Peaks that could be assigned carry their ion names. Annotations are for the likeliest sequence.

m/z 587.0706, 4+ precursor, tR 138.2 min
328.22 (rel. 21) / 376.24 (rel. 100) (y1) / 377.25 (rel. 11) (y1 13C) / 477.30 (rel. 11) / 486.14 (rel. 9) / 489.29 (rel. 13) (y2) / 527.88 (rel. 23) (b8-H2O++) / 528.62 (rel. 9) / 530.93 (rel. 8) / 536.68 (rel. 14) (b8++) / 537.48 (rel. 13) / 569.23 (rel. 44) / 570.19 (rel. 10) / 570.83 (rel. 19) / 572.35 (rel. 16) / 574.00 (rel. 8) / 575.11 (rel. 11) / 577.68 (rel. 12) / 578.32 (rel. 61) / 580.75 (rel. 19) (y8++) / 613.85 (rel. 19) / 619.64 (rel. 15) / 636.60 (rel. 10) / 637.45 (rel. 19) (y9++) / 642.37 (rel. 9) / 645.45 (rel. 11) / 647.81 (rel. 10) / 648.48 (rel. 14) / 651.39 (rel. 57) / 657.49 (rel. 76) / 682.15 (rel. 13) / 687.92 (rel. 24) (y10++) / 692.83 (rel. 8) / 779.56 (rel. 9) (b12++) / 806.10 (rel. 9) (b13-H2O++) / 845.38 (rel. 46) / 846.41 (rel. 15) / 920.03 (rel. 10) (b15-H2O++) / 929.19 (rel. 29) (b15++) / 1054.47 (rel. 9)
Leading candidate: (+229.16)-LSPLDSETLENEANNIK(+229.16)
ID confidence: good, 90%
Chemical formula: C95[13C]8H171N23[15N]2O36
Precursor mass error: +0.2 ppm
Share of listed intensity explained: 33%
Bond coverage: 6 of 16
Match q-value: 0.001
Organism: Homo sapiens
Neutral mass: 2344.253 Da
Stretches of unproven order: L1-E7, E10-E12, A13-N15

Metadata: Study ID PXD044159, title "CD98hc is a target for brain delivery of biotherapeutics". Sample species: Homo sapiens. The peptides come from proteins digested with trypsin. MS2 spectra: CID, acquired on Orbitrap Fusion. Fragments were measured at unit resolution, so match them within 0.5 m/z.